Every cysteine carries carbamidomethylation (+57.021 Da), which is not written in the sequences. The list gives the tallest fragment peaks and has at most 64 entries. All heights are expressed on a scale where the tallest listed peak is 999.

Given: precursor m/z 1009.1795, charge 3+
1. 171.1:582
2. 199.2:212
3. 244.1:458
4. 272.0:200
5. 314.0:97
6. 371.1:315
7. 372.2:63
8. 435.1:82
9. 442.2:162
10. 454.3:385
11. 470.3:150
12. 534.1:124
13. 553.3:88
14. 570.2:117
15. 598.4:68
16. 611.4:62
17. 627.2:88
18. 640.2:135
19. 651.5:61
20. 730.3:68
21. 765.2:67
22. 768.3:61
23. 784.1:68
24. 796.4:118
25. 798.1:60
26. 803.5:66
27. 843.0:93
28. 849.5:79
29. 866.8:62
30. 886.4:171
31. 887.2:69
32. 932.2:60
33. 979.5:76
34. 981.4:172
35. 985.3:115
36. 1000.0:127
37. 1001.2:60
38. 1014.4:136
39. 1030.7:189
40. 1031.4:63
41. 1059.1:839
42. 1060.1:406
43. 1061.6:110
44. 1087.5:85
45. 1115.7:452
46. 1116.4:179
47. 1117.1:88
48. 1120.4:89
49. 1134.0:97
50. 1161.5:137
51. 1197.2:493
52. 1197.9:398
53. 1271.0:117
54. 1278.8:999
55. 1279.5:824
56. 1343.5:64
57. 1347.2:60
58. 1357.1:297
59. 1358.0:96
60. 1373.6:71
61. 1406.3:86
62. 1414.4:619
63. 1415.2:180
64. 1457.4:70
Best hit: VVDGVYYIGVNDRETALFENMWPLPK (prob. 0.99)
Mods: none
Calculated monoisotopic mass: 3024.5055 Da
Precursor mass error: +3.7 ppm
Source protein: Metallo-beta-lactamase domain protein (HMPREF0389_01405, D6GTG7)
Position in protein: 8-33
Precursor neutral mass: 3024.517 Da
Order not shown by the fragments: N11-D12, R13-L17, E19-M21, P23-L24, P25-K26
Explained peaks:
171.1,a2
199.2,b2
244.1,y2
314.0,b3
371.1,b4
372.2,b4 13C
442.2,a5
454.3,y4
470.3,b5
640.2,y5
768.3,a7
796.4,b7
866.8,y14^2
981.4,y16^2
1014.4,y8
1030.7,y17^2
1059.1,y18^2
1115.7,y19^2
1161.5,y9
1197.2,y20^2
1278.8,y21^2
1357.1,y23^2
1414.4,y24^2

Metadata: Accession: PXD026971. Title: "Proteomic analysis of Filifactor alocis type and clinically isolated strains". The biological source of the sample is Filifactor alocis. The protease here was trypsin. Mass spectrometer Orbitrap Fusion, fragmentation HCD. Low-resolution MS/MS; allow 0.5 m/z on fragment masses.